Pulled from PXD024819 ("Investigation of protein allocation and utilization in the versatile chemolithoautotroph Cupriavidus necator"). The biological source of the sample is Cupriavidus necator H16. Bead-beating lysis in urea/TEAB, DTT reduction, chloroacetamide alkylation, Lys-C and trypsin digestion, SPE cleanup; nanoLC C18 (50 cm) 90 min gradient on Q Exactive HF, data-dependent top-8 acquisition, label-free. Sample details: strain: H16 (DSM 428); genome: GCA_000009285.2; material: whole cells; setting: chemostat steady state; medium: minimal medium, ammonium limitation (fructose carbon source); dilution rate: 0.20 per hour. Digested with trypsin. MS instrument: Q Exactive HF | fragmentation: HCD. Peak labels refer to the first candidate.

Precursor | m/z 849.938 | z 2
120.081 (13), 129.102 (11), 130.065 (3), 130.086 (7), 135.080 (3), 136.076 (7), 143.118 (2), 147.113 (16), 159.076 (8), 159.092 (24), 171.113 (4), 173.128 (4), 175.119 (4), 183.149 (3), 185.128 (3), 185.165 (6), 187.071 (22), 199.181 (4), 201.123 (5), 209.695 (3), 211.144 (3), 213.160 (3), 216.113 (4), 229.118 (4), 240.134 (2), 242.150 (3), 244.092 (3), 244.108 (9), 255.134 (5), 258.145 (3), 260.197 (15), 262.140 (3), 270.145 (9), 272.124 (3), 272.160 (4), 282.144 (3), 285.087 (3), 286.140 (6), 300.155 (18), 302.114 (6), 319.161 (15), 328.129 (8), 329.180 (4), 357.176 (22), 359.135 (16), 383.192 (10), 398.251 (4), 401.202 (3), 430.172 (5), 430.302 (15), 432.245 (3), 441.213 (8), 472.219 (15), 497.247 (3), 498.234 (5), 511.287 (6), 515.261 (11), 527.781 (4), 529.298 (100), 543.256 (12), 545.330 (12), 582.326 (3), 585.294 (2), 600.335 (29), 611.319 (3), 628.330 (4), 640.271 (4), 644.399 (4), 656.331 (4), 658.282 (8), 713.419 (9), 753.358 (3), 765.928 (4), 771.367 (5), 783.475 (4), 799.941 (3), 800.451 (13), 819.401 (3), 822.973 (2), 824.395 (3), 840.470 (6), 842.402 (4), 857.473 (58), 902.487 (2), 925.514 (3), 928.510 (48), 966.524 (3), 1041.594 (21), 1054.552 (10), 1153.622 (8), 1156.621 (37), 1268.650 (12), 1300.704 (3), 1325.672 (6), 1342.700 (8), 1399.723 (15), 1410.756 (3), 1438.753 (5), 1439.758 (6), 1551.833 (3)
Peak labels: 129.102 (y1-H2O); 130.086 (y1-NH3); 143.118 (int LG-CO); 147.113 (y1); 159.076 (a2); 159.092 (Imm-W); 171.113 (int LG); 173.128 (int SL-CO); 183.149 (int PL-CO); 185.128 (int AL); 187.071 (b2); 201.123 (int SL); 211.144 (int PL); 216.113 (int GW-CO); 229.118 (int DL); 240.134 (int GSL-H2O); 242.150 (int ALG); 244.108 (int GW); 258.145 (int GSL); 262.140 (y2); 272.160 (a3); 282.144 (b3-H2O); 286.140 (int LGD); 300.155 (b3); 302.114 (int WD); 319.161 (y3); 329.180 (a4); 357.176 (b4); 359.135 (int GWD); 383.192 (int PLGD); 432.245 (y4); 472.219 (int LGWD); 511.287 (y5-H2O); 515.261 (a5); 529.298 (y5); 543.256 (b5); 582.326 (y6-H2O); 600.335 (y6); 640.271 (b6-H2O); 658.282 (b6); 713.419 (y7); 753.358 (b7-H2O); 771.367 (b7); 800.451 (y8); 824.395 (b8-H2O); 842.402 (b8); 857.473 (y9); 928.510 (y10); 1041.594 (y11); 1156.621 (y12); 1325.672 (y13-NH3); 1342.700 (y13); 1399.723 (y14)
Best candidate: DALGWDLAGSLAPLGDK, 99%
Molecular formula: C76H119N19O25
Calculated monoisotopic mass: 1697.8625 Da
Bonds covered: 15 of 16
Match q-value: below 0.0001
From protein: UDP-N-acetylmuramate--L-alanyl-gamma-D-glutamyl-meso-2,6-diaminoheptandioate ligase (murC1, Q0K6X9)
Residues: 396-412
Measured neutral mass: 1697.861 Da